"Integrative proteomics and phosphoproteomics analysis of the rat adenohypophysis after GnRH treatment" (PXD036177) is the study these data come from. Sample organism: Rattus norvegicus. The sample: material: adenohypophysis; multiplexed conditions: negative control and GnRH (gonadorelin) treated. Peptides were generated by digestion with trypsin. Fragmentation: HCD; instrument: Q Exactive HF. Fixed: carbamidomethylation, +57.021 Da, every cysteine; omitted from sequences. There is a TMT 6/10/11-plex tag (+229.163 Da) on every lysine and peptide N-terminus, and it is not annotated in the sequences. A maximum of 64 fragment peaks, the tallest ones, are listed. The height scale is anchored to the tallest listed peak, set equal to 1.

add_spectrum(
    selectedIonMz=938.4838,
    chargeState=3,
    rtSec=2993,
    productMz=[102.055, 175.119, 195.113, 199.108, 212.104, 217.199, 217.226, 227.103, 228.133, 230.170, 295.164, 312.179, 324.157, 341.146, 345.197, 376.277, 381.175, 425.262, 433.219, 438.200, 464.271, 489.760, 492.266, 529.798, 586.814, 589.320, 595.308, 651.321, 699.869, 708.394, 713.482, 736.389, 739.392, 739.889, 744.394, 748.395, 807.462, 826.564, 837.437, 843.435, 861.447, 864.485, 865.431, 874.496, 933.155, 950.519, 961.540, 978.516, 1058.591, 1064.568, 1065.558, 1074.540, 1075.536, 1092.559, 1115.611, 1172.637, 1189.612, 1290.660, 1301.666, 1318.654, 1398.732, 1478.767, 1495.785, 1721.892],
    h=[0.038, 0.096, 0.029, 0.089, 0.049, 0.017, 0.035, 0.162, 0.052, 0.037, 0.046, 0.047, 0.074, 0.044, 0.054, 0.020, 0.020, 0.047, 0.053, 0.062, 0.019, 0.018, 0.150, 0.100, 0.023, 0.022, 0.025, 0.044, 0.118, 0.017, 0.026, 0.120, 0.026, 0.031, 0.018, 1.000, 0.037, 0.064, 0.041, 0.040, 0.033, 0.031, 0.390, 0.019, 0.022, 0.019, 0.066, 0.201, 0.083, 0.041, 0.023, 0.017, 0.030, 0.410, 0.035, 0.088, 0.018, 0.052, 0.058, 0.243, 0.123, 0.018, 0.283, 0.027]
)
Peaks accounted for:
- y1+ +R, 175.119
- y2+ +H, 312.179
- y3+ +L, 425.262
- y6+ +PWV, 807.462
- y7+ +G, 864.485
- y8+ +P, 961.540
- y9+ +P, 1058.591
- y9++, 529.798
- y10+ +G, 1115.611
- y11+ +G, 1172.637
- y13+ +PE, 1398.732
- y13++, 699.869
- y14+ +P, 1495.785
- y14++, 748.395
- y16+ +PE, 1721.892
- y16++, 861.447
- b1+ +D, 345.197
- b2+ +F, 492.266
- b3+ +P, 589.320
- b4+ +F, 736.389
- b5+ +E, 865.431
- b6+ +L, 978.516
- b7+ +N, 1092.559
- b8+ +P, 1189.612
- b9+ +E, 1318.654
- y14-NH3+, 1478.767
- y14-H2O++, 739.392
- y14-NH3++, 739.889
- b7-H2O+, 1074.540
- b7-NH3+, 1075.536
- a2+, 464.271
- a4+, 708.394
- a5+, 837.437
- a6+, 950.519
- a7+, 1064.568
- a9+, 1290.660
- int PP, 195.113
- int PE-CO, 199.108
- int NP, 212.104
- int PE, 227.103
- int LN, 228.133
- int PEP, 324.157
- int NPE, 341.146
- int PPEG, 381.175
- int NPEP, 438.200
- immonium E, 102.055
- cleaved tag, 230.170
Candidate peptides:
#1 DFPFELNPEPPEGGPPGPWVLHR	almost certain
Mods: only the fixed ones
Molecular formula: C130[13C]4H190N31[15N]O35
Theoretical neutral mass: 2812.4176 Da
Precursor mass error: +4.3 ppm
Bond coverage: 19 of 22
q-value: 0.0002
Protein's organism: Rattus norvegicus
Neutral mass: 2812.430 Da
Residues the ladder does not order: P11-E12, P18-V20